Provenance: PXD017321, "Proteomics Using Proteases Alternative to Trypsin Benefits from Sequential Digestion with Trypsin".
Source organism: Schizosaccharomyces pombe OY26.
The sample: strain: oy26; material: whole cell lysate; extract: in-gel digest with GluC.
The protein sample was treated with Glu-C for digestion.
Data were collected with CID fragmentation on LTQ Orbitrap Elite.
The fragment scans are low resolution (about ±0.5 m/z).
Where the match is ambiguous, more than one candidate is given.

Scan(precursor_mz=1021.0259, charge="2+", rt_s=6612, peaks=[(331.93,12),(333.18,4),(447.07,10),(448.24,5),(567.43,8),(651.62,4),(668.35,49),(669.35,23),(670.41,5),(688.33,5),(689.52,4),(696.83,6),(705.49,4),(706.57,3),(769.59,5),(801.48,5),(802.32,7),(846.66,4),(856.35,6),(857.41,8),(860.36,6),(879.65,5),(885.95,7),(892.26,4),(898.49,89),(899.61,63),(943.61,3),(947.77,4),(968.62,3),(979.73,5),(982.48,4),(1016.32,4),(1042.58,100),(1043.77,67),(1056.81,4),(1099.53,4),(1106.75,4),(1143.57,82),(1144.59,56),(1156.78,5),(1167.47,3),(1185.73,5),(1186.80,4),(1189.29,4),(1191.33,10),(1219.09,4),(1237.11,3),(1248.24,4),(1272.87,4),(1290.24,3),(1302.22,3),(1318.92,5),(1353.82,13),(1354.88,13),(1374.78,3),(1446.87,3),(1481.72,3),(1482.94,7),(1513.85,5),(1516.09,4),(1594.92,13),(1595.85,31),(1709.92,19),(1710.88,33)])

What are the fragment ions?
b10 1042.58; y8 898.49; b11 1143.57; b10 isotope 1043.77; y8 isotope 899.61; b11 isotope 1144.59; b13-H2O^2 668.35; b16 1709.92; b15 1594.92; b13 1353.82; b13 isotope 1354.88; y4 447.07; a5 567.43; b8 856.35; y6 688.33; y7 801.48; y11 1185.73; y9-NH3 982.48; y11 isotope 1186.80; b14 1481.72; b9 943.61

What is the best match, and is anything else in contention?
[-17.0265]-QTIIRSSSSVTPLQLDPSE
Posterior probability: 0.99
Close rivals: -

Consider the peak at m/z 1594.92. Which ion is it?
m/z 1594.92 is labelled b15, which refers to the first 15 residues (QTIIRSSSSVTPLQL), charge 1+.

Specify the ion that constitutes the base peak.
m/z 1042.58: b10, the first 10 residues (QTIIRSSSSV), charge 1+.